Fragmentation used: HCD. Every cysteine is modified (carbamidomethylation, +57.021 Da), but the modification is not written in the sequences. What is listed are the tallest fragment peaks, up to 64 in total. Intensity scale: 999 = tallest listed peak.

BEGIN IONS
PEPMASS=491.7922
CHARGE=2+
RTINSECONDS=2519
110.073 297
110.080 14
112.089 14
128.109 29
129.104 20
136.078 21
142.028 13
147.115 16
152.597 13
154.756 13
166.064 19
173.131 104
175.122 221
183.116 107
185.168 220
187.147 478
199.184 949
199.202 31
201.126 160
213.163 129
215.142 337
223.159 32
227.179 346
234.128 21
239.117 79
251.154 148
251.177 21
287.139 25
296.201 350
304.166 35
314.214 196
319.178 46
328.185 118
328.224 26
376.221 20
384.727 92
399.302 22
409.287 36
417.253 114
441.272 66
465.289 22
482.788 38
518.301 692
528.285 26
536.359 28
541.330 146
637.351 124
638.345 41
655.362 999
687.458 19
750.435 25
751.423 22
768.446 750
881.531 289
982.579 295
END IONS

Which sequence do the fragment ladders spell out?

The neutral mass of the precursor (m/z 491.7922, 2+) is 981.570 Da.

Take water plus a proton (19.018) as the start and read the y series from the C-terminus:
y1 175.122: +156.104 = R
y2 304.166: +129.044 = E
y3 417.253: +113.087 = L/I
y4 518.301: +101.048 = T
y5 655.362: +137.061 = H
y6 768.446: +113.084 = L/I
y7 881.531: +113.085 = L/I
End of the y ladder to MH+: 101.05 = T

b ladder, starting at 1.007 for a proton, read from the N-terminus:
b2 215.142: +214.135 = a gap that fits L/I + T (order open)
b3 328.224: +113.082 = L/I
b4 465.289: +137.065 = H

We match the spectrum to TLLHTLER, calculated mass 981.561 Da. These steps cannot tell L from I.

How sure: firm
Assigned peaks:
- y5, 655.362
- int LL-CO, 199.184
- y6, 768.446
- y4, 518.301
- a2, 187.147
- int LL, 227.179
- b2, 215.142
- immonium H, 110.073
- precursor, 982.579
- y7, 881.531
- y1, 175.122
- int LH, 251.154
- y5-H2O, 637.351
- y5²⁺, 328.185
- y3, 417.253
- y6²⁺, 384.727
- int HT, 239.117
- y7²⁺, 441.272
- y5-H2O²⁺, 319.178
- precursor-H2O²⁺, 482.788
- y2, 304.166
- int LH-CO, 223.159
- b3, 328.224
- y6-H2O, 750.435
- y2-NH3, 287.139
- b4, 465.289
- y6-NH3, 751.423
- immonium R-NH3, 112.089